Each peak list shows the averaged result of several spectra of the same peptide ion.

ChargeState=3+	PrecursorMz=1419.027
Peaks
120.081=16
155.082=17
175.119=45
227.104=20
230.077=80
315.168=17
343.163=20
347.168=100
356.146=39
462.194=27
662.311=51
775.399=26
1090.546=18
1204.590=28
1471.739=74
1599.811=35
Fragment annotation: 347.168 is y3, 230.077 is b2, 1471.739 is y14, 662.311 is y6, 175.119 is y1, 356.146 is internal PEE, 1599.811 is y16, 1204.590 is y11, 462.194 is y4, 775.399 is y7, 343.163 is b3, 227.104 is internal PE, 1090.546 is y10, 315.168 is a3, 155.082 is internal PG, 120.081 is immonium F
Possible sequences: {"DNLPEELNFKPVADAIFN[Deamidated]GGLVGEN[Deamidated]GAPGINSDIITVDGDR": 0.65, "DNLPEELN[Deamidated]FKPVADAIFNGGLVGEN[Deamidated]GAPGINSDIITVDGDR": 0.15, "DNLPEELN[Deamidated]FKPVADAIFN[Deamidated]GGLVGENGAPGINSDIITVDGDR": 0.10}
Source protein: Periplasmic chaperone PpiD (ppiD, P0ADY1); Position in protein: 422-462; Protein's organism: Escherichia coli

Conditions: Taxonomy: Escherichia coli. Fragmented using HCD.